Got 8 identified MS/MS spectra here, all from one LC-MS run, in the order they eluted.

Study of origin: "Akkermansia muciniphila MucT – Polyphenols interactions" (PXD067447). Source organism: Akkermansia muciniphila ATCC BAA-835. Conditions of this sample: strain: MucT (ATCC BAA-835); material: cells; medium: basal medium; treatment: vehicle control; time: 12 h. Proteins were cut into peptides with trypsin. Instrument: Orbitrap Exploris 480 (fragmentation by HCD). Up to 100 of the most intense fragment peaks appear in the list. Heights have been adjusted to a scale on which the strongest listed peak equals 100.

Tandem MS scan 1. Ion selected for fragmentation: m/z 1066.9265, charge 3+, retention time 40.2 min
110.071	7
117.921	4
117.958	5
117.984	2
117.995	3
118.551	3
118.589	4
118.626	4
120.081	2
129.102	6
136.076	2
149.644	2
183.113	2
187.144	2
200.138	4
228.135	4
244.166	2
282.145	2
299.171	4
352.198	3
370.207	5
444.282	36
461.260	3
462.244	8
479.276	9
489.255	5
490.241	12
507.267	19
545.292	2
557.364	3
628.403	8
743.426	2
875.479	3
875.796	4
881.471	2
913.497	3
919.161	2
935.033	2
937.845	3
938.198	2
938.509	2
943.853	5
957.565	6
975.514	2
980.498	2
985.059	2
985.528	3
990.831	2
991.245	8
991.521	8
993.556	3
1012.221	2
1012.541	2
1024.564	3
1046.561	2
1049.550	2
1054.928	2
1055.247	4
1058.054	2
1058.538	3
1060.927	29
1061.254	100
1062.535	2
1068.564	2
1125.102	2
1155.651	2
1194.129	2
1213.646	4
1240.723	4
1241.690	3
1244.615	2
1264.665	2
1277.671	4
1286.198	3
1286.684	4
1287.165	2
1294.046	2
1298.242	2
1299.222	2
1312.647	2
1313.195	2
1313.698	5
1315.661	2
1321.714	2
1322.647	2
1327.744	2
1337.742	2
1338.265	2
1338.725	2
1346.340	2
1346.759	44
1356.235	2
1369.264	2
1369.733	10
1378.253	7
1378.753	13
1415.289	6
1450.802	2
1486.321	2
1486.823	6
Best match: QVAAHPDAVALIVRSEKVTPEIMDALPSLK (prob. 90%)
Chemical formula: C142H240N38O43S | Precursor error: +3.0 ppm | Bonds covered: 12 of 29
Marked peaks: 110.071 (Imm-H), 129.102 (y1-18), 200.138 (a2), 228.135 (b2), 282.145 (b3-17), 299.171 (b3), 352.198 (b4-18), 370.207 (b4), 444.282 (y4), 479.276 (a5), 489.255 (b5-18), 490.241 (b5-17), 507.267 (b5), 557.364 (y5), 628.403 (y6), 743.426 (y7), 985.059 (b19-17^2+), 993.556 (b19^2+), 1060.927 (parent-18^3+), 1061.254 (parent-17^3+), 1155.651 (y21^2+), 1213.646 (y11), 1240.723 (y23^2+), 1277.671 (b24-17^2+), 1286.198 (b24^2+), 1298.242 (y24^2+), 1313.195 (b25-17^2+), 1313.698 (b25-17^2+ 13C), 1321.714 (b25^2+), 1337.742 (y25-18^2+), 1338.265 (y25-17^2+), 1346.759 (y25^2+), 1369.264 (b26-18^2+), 1369.733 (b26-17^2+), 1378.253 (b26^2+), 1378.753 (b26^2+ 13C), 1415.289 (y26^2+), 1450.802 (y27^2+), 1486.321 (y28^2+), 1486.823 (y28^2+ 13C)

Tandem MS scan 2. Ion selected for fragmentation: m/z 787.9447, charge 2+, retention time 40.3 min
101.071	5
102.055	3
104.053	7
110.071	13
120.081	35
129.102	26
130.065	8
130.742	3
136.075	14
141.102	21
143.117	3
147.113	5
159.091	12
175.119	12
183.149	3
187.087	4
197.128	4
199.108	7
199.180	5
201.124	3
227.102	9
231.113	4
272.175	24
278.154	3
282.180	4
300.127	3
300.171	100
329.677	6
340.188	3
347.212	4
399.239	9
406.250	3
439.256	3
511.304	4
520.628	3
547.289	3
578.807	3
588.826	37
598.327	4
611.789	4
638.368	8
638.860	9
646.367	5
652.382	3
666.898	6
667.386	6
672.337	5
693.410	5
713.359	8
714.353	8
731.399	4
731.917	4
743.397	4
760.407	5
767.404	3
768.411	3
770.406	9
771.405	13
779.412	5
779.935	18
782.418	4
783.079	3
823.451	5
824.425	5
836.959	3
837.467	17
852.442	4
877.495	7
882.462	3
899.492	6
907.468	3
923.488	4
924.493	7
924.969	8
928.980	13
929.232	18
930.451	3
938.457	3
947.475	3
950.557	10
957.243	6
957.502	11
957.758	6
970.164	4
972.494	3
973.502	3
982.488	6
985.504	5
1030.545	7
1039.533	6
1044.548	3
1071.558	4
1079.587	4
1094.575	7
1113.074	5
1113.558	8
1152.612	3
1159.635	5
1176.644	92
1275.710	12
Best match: IWVPELGQFVKMK (prob. 99%)
Chemical formula: C76H119N17O17S | Precursor error: +3.7 ppm | Bonds covered: 10 of 12
Marked peaks: 101.071 (Imm-Q), 102.055 (Imm-E), 104.053 (Imm-M), 120.081 (Imm-F), 129.102 (y1-18), 147.113 (y1), 159.091 (Imm-W), 197.128 (internal-VP), 199.108 (internal-PE-28), 227.102 (internal-PE), 272.175 (a2), 278.154 (y2), 300.171 (b2), 340.188 (internal-PEL), 399.239 (b3), 406.250 (y3), 439.256 (internal-VPEL), 588.826 (y10^2+), 638.368 (y11^2+), 652.382 (y5), 672.337 (internal-PELGQF), 731.399 (y12^2+), 837.467 (y7), 923.488 (b8), 950.557 (y8), 1079.587 (y9), 1152.612 (b10-17), 1176.644 (y10), 1275.710 (y11)

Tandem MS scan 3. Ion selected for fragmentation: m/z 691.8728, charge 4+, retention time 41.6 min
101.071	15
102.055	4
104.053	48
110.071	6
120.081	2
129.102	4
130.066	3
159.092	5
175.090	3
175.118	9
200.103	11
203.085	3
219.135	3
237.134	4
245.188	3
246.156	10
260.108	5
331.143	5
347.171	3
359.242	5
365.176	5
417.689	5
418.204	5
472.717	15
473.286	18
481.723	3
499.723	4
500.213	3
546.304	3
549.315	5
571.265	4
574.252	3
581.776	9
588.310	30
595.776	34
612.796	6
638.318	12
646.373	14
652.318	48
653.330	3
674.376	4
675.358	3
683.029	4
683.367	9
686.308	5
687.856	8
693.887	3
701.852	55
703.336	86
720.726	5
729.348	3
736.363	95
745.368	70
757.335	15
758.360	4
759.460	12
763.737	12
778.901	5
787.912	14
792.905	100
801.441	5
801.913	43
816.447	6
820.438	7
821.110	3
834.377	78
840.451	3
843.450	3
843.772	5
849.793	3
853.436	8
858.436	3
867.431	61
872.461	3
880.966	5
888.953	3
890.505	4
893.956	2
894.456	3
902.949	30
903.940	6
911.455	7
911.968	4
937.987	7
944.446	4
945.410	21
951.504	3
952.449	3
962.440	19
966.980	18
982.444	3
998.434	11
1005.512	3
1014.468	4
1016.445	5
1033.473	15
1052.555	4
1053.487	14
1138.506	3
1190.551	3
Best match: VHAQLLEALRNGTLDENMLDSAILK (prob. 90%)
Chemical formula: C119H202N34O39S | Precursor error: +1.1 ppm | Bonds covered: 7 of 24
Marked peaks: 101.071 (Imm-Q), 102.055 (Imm-E), 104.053 (Imm-M), 110.071 (Imm-H), 129.102 (y1-18), 237.134 (b2), 549.315 (b5), 646.373 (y6), 759.460 (y7), 816.447 (b15^2+), 843.450 (y23^3+), 872.461 (b16-17^2+), 880.966 (b16^2+), 890.505 (y8), 937.987 (b17^2+)
Probable second peptide in the scan: GNRENWPGAAHLVSIMAQMDDNIAR/4 at m/z 692.34, with 175.118 (y1), 246.156 (y2), 359.242 (y3), 473.286 (y4), 588.310 (y5), 703.336 (y6), 757.335 (b6), 834.377 (y7), 962.440 (y8), 982.444 (b9), 1033.473 (y9), 1053.487 (b10), 1190.551 (b11)

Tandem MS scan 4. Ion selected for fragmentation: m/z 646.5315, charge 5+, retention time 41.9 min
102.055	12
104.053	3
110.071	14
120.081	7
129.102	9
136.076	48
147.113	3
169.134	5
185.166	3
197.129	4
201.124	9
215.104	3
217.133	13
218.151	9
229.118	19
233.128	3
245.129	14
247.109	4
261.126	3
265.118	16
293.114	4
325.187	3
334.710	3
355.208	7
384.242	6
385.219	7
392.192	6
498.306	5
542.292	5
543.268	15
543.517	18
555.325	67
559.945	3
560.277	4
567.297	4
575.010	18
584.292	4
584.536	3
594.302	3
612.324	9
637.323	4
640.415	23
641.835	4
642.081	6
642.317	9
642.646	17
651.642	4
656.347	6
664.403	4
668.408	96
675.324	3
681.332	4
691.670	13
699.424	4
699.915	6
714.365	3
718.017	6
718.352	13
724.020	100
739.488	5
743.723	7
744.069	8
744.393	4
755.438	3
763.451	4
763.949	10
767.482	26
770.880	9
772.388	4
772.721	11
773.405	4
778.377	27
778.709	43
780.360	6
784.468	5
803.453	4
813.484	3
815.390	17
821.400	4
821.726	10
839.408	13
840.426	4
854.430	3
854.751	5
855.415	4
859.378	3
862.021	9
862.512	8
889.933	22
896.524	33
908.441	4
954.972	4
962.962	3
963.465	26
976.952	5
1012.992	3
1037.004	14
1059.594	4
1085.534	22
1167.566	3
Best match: RLDLGIVEYPFFTHNDLDRLSDAWHAK (prob. 99%)
Chemical formula: C148H218N40O42 | Precursor error: +1.8 ppm | Bonds covered: 18 of 26
Marked peaks: 102.055 (Imm-E), 110.071 (Imm-H), 120.081 (Imm-F), 129.102 (y1-18), 136.076 (Imm-Y), 147.113 (y1), 201.124 (y2-17), 217.133 (internal-PF-28), 218.151 (y2), 229.118 (internal-LD), 233.128 (internal-YP-28), 245.129 (internal-PF), 261.126 (internal-YP), 265.118 (internal-EY-28), 293.114 (internal-EY), 334.710 (b6^2+), 355.208 (y3), 384.242 (b7^2+), 385.219 (b3), 498.306 (b4), 542.292 (y9^2+), 555.325 (b5), 559.945 (y14^3+), 560.277 (y14^3+ 13C), 612.324 (y5), 640.415 (a6), 642.646 (y16^3+), 656.347 (y11^2+), 668.408 (b6), 691.670 (y17^3+), 724.020 (y18^3+), 739.488 (a7), 767.482 (b7), 770.880 (y13^2+), 778.377 (y19^3+), 778.709 (y19^3+ 13C), 821.400 (y20^3+), 839.408 (y14^2+), 889.933 (y15^2+), 896.524 (b8), 963.465 (y16^2+), 1037.004 (y17^2+), 1059.594 (b9), 1085.534 (y18^2+)

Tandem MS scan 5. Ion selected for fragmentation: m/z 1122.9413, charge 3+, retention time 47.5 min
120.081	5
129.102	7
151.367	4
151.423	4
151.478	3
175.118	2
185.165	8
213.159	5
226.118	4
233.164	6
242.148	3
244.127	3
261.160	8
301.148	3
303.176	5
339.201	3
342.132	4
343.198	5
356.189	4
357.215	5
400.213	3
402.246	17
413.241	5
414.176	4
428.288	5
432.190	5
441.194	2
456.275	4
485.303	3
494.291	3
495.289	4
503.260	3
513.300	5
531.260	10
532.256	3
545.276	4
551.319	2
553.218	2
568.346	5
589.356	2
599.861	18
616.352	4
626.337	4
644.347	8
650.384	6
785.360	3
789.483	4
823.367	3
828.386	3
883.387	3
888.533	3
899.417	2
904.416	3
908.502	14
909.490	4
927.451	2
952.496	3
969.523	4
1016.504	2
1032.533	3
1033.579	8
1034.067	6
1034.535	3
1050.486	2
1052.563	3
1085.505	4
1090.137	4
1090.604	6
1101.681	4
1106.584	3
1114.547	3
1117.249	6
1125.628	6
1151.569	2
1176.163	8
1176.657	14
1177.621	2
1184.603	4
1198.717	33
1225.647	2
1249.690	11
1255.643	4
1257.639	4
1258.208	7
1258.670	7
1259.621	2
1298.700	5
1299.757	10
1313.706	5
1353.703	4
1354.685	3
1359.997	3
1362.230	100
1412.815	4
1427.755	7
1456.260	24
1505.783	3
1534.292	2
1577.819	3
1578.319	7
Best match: VISGVGMPQFTAIQEVASVARPAGVTVIADGGIR (prob. 90%)
Chemical formula: C148H248N42O45S | Precursor error: -3.2 ppm | Bonds covered: 14 of 33
Marked peaks: 120.081 (Imm-F), 175.118 (y1), 185.165 (a2), 213.159 (b2), 226.118 (internal-PQ), 242.148 (internal-IQ), 244.127 (internal-SGV), 301.148 (internal-SGVG), 339.201 (b4-18), 357.215 (b4), 402.246 (y4), 414.176 (internal-GMPQ), 456.275 (b5), 485.303 (a6), 495.289 (b6-18), 513.300 (b6), 626.337 (b7-18), 644.347 (b7), 969.523 (y20^2+), 1016.504 (b10), 1033.579 (y21^2+), 1117.249 (parent-17^3+), 1125.628 (y23^2+), 1176.163 (y24^2+), 1176.657 (y24^2+ 13C), 1249.690 (y25^2+), 1313.706 (y26^2+), 1353.703 (y27-17^2+), 1362.230 (y27^2+), 1427.755 (y28^2+), 1456.260 (y29^2+), 1505.783 (y30^2+), 1534.292 (y31^2+), 1577.819 (y32^2+), 1578.319 (y32^2+ 13C)

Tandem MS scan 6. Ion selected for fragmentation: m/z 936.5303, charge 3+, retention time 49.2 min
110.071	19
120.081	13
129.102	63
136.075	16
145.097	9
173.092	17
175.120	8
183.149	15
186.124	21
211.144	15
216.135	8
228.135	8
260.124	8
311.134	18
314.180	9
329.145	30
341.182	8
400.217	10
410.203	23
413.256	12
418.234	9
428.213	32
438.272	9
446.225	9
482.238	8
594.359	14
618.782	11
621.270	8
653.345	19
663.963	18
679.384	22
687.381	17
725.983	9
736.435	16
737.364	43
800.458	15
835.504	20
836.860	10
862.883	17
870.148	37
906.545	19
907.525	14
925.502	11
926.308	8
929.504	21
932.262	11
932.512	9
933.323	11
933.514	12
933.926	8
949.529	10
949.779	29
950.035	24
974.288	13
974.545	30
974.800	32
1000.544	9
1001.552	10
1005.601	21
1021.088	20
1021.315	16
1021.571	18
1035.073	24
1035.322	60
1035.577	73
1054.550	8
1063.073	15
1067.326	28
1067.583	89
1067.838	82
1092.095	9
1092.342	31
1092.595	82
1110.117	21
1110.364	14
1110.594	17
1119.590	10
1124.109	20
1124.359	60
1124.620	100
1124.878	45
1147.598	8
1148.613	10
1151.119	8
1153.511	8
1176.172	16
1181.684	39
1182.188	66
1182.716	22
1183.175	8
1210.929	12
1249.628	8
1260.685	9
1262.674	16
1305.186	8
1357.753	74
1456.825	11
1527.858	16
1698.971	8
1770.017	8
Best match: TASSVPILNGVAAVAVPLSEDDLKLISK (prob. 90%)
Chemical formula: C125H215N31O41 | Precursor error: -0.0 ppm | Bonds covered: 6 of 27
Marked peaks: 129.102 (y1-18), 145.097 (a2), 173.092 (b2), 216.135 (y2-18), 260.124 (b3), 329.145 (b4-18), 428.213 (b5-18), 446.225 (b5), 679.384 (y12^2+), 1021.571 (b11-18), 1092.595 (b12-18), 1181.684 (y23^2+), 1182.188 (y23^2+ 13C), 1357.753 (y12), 1456.825 (y13), 1527.858 (y14)

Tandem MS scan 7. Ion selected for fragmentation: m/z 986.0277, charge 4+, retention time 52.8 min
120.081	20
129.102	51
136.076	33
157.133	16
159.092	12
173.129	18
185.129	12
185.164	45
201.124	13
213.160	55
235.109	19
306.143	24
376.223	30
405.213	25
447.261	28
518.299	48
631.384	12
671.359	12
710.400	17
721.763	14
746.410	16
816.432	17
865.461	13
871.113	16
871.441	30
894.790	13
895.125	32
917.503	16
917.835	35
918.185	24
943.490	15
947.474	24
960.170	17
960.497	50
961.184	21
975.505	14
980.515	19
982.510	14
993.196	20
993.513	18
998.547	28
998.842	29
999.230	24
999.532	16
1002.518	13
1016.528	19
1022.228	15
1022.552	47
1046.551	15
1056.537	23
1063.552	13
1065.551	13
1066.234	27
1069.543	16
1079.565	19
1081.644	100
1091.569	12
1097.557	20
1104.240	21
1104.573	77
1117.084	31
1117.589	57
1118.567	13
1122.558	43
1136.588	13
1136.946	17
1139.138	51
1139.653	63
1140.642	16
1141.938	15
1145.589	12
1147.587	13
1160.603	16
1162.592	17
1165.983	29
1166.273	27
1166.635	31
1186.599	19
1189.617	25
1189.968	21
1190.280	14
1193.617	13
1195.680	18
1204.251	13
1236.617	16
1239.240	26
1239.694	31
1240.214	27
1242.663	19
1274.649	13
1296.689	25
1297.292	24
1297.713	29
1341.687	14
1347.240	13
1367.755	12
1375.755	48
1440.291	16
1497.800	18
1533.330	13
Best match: IVYAAIDMANEGTDSIDPLEVITRAIENAKPRVEVK (prob. 90%)
Chemical formula: C172H286N46O57S | Precursor error: +5.1 ppm | Bonds covered: 16 of 35
Marked peaks: 129.102 (y1-18), 136.076 (Imm-Y), 185.164 (a2), 213.160 (b2), 376.223 (b3), 405.213 (internal-VYAA), 447.261 (b4), 518.299 (b5), 631.384 (b6), 746.410 (b7), 917.503 (y25^3+), 917.835 (y25^3+ 13C), 998.547 (y27^3+), 1022.228 (y28^3+), 1081.644 (y19^2+), 1104.240 (y30^3+), 1104.573 (b31^3+), 1139.138 (y20^2+), 1141.938 (y31^3+), 1189.617 (b33^3+), 1195.680 (y21^2+), 1347.240 (y24^2+), 1375.755 (y25^2+), 1440.291 (y26^2+)

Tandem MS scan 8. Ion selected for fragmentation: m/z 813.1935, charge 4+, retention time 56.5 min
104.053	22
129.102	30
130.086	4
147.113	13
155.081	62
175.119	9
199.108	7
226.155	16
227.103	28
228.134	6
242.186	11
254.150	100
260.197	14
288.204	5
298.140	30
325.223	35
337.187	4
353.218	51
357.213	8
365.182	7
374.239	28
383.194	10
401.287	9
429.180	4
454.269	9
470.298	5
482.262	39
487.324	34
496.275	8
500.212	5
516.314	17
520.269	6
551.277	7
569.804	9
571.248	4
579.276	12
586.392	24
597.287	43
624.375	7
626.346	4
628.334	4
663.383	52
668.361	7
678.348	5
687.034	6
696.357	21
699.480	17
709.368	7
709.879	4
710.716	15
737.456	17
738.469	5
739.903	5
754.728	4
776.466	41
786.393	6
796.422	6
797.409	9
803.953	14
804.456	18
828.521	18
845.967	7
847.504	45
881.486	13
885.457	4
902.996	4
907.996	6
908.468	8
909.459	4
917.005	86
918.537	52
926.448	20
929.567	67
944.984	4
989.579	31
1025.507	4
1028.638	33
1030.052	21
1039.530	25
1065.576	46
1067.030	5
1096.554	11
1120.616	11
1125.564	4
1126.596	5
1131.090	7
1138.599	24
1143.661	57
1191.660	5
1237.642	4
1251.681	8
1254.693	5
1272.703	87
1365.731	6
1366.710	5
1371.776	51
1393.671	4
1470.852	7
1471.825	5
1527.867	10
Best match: LKPDAVLPEELKEVEAAPEAMAAALFDLLR (prob. 99%)
Chemical formula: C147H241N35O45S | Precursor error: +2.5 ppm | Bonds covered: 18 of 29
Marked peaks: 104.053 (Imm-M), 175.119 (y1), 242.186 (b2), 254.150 (b5-18^2+), 288.204 (y2), 298.140 (internal-APE), 357.213 (internal-KEV), 383.194 (internal-PDAV), 401.287 (y3), 429.180 (internal-PEAM), 454.269 (b4), 470.298 (internal-LKEV), 496.275 (internal-PDAVL), 516.314 (y4), 624.375 (b6), 663.383 (y5), 687.034 (b19^3+), 710.716 (b20^3+), 737.456 (b7), 776.466 (y6), 845.967 (b15^2+), 847.504 (y7), 881.486 (b16^2+), 907.996 (b17-18^2+), 917.005 (b17^2+), 918.537 (y8), 989.579 (y9), 1030.052 (b19^2+), 1065.576 (b20^2+), 1120.616 (y10), 1131.090 (b21^2+), 1191.660 (y11), 1237.642 (b24^2+)